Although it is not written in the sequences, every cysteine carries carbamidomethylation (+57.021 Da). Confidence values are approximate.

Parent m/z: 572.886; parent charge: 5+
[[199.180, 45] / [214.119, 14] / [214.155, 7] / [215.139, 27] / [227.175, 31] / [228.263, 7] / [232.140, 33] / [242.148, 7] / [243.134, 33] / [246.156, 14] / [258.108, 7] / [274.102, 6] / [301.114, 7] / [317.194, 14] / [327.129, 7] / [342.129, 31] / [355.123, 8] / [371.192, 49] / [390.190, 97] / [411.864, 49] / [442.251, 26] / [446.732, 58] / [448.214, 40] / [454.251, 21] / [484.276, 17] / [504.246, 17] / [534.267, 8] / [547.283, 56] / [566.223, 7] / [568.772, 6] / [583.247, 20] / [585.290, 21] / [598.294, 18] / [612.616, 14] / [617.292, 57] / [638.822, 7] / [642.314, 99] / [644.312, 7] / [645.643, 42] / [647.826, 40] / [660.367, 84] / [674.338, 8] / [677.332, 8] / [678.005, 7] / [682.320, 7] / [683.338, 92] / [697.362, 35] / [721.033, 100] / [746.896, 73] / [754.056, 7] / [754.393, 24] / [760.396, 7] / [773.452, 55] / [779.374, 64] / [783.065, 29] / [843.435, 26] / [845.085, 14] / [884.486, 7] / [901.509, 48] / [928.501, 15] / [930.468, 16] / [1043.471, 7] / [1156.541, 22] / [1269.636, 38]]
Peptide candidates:
- AAANGESVILVREETSPEDIHGMHAAR (near certain)
PTMs: none | Theoretical neutral mass: 2859.3934 Da | Protein: Pyruvate, phosphate dikinase (CCNA_01538, A0A0H3C7L8) | Residues: 437-463 | Organism: Caulobacter vibrioides | Neutral mass: 2859.394 Da
Explained peaks: 246.156: y2 | 317.194: y3 | 454.251: y4 | 585.290: y5 | 642.314: y6 | 779.374: y7 | 390.190: y7^2 | 446.732: y8^2 | 504.246: y9^2 | 568.772: y10^2 | 617.292: y11^2 | 411.864: y11^3 | 612.616: y16^3 | 645.643: y17^3 | 683.338: y18^3 | 721.033: y19^3 | 754.056: y20^3 | 783.065: y21^3 | 845.085: y23^3 | 930.468: y26^3 | 214.119: b3 | 583.247: b7-H2O | 682.320: b8-H2O | 199.180: internal IL-CO | 227.175: internal IL | 274.102: internal GES | 301.114: internal NGE | 342.129: internal PED

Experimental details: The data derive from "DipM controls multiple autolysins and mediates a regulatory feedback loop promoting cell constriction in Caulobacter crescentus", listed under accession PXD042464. In terms of species, the sample is from Caulobacter vibrioides. The sample: strain: NA1000 derivative; material: cells; extract: anti-FLAG co-immunoprecipitation after formaldehyde crosslinking. Proteins were proteolysed with trypsin. The measurements used Q Exactive Plus as the mass spectrometer and HCD for fragmentation.